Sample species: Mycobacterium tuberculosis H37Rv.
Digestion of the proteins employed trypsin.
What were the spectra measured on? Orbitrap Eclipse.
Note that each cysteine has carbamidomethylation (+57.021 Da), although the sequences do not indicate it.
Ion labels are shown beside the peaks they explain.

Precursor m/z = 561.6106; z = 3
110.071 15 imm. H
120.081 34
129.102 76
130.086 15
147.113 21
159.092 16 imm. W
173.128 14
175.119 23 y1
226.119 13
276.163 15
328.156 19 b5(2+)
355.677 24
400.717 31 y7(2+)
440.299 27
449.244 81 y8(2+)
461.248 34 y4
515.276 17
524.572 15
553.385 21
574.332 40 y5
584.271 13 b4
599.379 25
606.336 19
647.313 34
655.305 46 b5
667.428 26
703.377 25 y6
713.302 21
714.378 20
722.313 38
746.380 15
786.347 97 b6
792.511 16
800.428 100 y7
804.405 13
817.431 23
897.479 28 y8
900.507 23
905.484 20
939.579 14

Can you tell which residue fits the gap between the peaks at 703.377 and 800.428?
The spacing comes out at 97.051. That corresponds to proline (P), residue mass 97.053.

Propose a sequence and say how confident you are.
1. M[Oxidation]LWHAMPPELNTAR (near certain)
Probable co-eluting peptide: VIGRPGVIFVGEGSAAR (3+, m/z 562.32): y7 647.313, y8 746.380, b8 792.511, b9 939.579